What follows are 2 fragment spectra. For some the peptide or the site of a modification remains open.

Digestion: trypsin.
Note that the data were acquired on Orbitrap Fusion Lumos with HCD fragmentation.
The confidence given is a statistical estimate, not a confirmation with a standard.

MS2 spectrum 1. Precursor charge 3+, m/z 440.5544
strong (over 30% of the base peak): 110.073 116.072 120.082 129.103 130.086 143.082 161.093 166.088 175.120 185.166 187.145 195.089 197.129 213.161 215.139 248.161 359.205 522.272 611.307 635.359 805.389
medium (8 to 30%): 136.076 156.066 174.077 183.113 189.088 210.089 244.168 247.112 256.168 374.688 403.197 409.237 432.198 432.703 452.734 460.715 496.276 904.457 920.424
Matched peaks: none made
Best match: unidentified

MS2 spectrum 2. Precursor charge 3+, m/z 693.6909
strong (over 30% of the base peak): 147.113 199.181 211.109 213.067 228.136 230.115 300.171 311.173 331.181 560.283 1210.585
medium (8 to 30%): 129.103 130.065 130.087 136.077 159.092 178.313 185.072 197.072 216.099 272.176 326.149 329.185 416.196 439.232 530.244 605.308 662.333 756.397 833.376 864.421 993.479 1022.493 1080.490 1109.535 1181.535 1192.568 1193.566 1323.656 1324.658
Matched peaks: none made
Best match: no confident match